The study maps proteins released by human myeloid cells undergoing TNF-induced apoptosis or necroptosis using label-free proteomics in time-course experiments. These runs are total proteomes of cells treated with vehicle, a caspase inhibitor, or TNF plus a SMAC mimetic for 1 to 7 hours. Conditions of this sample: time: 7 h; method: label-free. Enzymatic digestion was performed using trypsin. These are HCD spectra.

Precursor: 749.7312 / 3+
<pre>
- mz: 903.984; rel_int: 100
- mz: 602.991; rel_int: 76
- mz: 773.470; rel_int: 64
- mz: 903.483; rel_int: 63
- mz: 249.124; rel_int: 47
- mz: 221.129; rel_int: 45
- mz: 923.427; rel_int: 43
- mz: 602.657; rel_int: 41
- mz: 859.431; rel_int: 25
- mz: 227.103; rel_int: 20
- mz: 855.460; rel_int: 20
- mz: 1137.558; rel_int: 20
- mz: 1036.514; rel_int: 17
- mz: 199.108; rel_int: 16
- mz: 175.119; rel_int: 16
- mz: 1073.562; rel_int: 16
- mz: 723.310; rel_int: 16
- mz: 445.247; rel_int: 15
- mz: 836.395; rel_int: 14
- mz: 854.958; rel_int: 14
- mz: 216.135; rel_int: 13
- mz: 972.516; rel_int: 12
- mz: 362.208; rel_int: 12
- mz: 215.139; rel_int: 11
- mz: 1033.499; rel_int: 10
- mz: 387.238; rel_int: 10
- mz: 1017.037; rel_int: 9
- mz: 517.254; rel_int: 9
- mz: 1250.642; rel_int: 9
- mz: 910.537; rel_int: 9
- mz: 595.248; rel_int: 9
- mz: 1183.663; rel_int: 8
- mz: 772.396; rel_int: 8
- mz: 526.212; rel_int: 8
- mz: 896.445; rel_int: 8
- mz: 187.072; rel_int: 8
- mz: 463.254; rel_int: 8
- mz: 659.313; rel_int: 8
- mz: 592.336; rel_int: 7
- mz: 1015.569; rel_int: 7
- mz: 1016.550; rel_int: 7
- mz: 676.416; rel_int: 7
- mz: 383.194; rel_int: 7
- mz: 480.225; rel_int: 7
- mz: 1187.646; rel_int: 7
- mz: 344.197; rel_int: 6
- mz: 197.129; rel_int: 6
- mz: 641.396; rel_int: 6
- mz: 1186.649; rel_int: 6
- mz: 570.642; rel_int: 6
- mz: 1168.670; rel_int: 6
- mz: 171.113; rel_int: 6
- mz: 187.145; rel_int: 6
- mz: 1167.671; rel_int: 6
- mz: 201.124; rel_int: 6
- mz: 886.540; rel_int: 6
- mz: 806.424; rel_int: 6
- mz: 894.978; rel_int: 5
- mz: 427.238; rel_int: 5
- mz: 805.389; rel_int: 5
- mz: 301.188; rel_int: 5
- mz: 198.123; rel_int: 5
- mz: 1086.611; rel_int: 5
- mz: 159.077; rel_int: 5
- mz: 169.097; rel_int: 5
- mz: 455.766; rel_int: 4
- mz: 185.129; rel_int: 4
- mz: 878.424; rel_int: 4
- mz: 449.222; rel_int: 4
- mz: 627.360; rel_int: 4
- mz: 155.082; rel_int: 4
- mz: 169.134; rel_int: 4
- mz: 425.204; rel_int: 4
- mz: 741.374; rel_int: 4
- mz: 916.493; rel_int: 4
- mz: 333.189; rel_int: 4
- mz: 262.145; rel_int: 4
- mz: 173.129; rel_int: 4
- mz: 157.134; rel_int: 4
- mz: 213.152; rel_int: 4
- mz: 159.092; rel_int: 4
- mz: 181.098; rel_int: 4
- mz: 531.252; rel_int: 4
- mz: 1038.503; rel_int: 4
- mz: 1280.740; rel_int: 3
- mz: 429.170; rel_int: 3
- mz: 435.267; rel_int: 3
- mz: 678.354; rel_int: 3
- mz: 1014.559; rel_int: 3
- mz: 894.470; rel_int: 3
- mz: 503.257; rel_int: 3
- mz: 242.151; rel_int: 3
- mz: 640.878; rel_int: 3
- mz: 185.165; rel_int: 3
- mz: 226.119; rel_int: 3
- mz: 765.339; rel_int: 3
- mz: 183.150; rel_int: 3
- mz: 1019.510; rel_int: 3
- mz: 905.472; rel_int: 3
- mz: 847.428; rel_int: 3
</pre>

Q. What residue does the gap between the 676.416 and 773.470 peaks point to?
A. The distance between the peaks is 97.054, which fits the residue mass of proline (P), 97.053.

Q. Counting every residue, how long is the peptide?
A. 21 amino acid residues.

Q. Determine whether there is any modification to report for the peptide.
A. None.

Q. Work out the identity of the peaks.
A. 175.119 = y1; 435.267 = y3; 676.416 = y6; 773.470 = y7; 387.238 = y7++; 910.537 = y8; 455.766 = y8++; 1167.671 = y11; 1280.740 = y12; 640.878 = y12++; 806.424 = y15++; 854.958 = y16++; 903.483 = y17++; 216.135 = b2; 1137.558 = b11; 894.470 = y17-H2O++; 894.978 = y17-NH3++; 198.123 = b2-H2O; 199.108 = b2-NH3; 425.204 = b4-NH3; 226.119 = internal PGA; 242.151 = internal GAL; 526.212 = internal PPSED; 855.460 = y16++ isotope; 903.984 = y17++ isotope; 1168.670 = y11 isotope

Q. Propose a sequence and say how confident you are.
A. SKPEPPSEDLGSLHPGALLFR [almost certain]

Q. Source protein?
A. Arf-GAP with coiled-coil, ANK repeat and PH domain-containing protein 1 (ACAP1, Q15027), residues 557 to 577.

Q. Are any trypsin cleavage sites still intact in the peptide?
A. There are none.

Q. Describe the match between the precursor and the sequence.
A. Since the calculated m/z is 749.7305, the error works out to +1.0 ppm.

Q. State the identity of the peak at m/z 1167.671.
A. What appears at m/z 1167.671 is y11, namely the last 11 residues (GSLHPGALLFR), charge 1+.